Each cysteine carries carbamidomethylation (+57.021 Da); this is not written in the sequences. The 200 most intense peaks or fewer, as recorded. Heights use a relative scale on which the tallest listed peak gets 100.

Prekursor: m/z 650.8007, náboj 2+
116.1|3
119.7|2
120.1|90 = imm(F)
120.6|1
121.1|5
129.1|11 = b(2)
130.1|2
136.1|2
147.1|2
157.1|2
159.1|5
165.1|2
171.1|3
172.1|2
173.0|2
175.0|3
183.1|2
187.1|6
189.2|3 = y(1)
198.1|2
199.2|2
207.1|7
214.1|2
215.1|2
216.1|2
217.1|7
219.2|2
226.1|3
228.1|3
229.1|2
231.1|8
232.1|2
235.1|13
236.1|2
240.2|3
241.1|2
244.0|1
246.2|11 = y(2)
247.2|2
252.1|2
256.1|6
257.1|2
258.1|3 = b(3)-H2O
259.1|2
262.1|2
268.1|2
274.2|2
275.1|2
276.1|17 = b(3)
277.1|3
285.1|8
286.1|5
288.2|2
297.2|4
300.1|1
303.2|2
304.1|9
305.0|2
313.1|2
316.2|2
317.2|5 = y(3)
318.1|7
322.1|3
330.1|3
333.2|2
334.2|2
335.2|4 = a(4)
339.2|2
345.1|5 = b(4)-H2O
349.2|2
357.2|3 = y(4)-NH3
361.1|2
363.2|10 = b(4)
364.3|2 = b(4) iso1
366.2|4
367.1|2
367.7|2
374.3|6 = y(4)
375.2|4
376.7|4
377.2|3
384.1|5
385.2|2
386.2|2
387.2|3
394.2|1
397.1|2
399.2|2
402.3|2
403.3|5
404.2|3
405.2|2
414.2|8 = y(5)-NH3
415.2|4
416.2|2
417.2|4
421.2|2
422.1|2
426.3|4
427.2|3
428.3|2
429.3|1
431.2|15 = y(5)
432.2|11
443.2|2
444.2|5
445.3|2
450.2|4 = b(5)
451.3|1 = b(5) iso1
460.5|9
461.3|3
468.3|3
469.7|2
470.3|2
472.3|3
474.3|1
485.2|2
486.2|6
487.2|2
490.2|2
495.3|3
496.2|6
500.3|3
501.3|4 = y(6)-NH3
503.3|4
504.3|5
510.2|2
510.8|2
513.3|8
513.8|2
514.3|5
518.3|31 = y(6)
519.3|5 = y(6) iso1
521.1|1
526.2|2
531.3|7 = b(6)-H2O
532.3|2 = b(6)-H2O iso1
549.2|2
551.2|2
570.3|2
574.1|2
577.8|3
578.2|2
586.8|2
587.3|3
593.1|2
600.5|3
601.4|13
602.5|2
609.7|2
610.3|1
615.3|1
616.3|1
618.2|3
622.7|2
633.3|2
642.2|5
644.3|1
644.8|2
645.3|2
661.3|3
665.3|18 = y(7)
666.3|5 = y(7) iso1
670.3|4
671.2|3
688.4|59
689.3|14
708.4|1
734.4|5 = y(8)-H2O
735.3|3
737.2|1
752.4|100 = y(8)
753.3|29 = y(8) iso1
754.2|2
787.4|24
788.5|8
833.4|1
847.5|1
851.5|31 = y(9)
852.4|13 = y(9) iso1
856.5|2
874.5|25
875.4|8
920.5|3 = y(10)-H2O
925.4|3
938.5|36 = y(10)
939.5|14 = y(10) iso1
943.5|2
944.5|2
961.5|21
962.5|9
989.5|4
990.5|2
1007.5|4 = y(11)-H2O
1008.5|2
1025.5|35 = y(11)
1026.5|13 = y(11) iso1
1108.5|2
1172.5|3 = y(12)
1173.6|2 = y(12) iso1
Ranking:
1) GAFSSVSM(ox)SGGAGR(me) | 90%
Chemical formula: C52H85N17O20S | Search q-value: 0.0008 | From protein: Keratin, type II cytoskeletal 4 (KRT4, P19013) | Organism: Homo sapiens | Residues whose order the peaks leave open: G1-A2

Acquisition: The sample was obtained from Homo sapiens. Conditions of this sample: material: cervical cytology cells (ThinPrep liquid-based sample); method: Orbitrap Fusion, DDA. The protease here was trypsin. Fragment tolerance: 0.5 m/z.